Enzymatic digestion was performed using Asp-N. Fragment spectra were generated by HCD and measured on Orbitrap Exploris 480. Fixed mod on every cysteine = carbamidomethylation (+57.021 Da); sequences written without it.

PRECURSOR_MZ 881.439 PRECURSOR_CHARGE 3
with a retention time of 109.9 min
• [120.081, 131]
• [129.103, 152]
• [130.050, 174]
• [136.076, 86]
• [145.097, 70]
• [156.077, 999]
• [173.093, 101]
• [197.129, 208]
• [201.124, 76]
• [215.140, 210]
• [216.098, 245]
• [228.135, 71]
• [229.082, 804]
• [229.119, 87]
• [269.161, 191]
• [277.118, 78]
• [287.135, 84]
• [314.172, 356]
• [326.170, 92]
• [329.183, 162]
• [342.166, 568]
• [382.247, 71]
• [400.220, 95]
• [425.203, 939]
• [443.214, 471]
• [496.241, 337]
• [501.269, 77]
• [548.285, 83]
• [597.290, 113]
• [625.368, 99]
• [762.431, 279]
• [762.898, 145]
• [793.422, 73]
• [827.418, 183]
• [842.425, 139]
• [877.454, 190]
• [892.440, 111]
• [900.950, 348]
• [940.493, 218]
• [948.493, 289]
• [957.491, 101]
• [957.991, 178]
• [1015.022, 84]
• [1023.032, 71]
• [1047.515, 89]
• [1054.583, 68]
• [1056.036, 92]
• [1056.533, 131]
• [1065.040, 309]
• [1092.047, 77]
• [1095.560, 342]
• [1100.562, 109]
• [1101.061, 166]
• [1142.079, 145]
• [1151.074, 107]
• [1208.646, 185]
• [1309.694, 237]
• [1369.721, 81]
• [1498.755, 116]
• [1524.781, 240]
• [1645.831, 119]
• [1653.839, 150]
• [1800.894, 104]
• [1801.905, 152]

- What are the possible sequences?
  1) (ac)-GELTATNLFESQTIFADHKDLIH (near certain)

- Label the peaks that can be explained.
  - 120.08: immonium F
- 145.10: int. TA-CO
- 156.08: y1
- 173.09: int. TA
- 197.13: int. LT-H2O
- 201.12: int. DL-CO
- 215.14: int. LT
- 216.10: int. TN
- 228.14: int. NL
- 229.08: b2
- 229.12: int. DL
- 269.16: y2
- 277.12: int. FE
- 287.14: int. ATN
- 314.17: a3
- 329.18: int. TNL
- 342.17: b3
- 382.25: y3
- 400.22: int. ATNL
- 425.20: b4-H2O
- 443.21: b4
- 496.24: b5-H2O
- 548.29: y9^2
- 597.29: b6-H2O
- 625.37: y5
- 762.43: y6
- 762.90: y13^2
- 827.42: y14^2
- 842.43: b8
- 877.45: y7
- 892.44: y15-NH3^2
- 900.95: y15^2
- 948.49: y8
- 957.49: y16^2
- 957.99: y16^2 isotope
- 1056.04: y18-H2O^2
- 1056.53: y18-NH3^2
- 1065.04: y18^2
- 1092.05: y19-NH3^2
- 1095.56: y9
- 1100.56: y19^2
- 1101.06: y19^2 isotope
- 1142.08: y20-H2O^2
- 1151.07: y20^2
- 1208.65: y10
- 1309.69: y11
- 1524.78: y13
- 1653.84: y14
- 1800.89: y15
- 1801.91: y15 isotope

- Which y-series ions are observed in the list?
  y1, y2, y3, y5, y6, y7, y8, y9, y10, y11, y13, y14, y15, y16, y18, y19 and y20.

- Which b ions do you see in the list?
  b2, b3, b4 and b8.

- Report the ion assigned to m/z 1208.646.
  m/z 1208.646 = y10; the last 10 residues (IFADHKDLIH), charge 1+.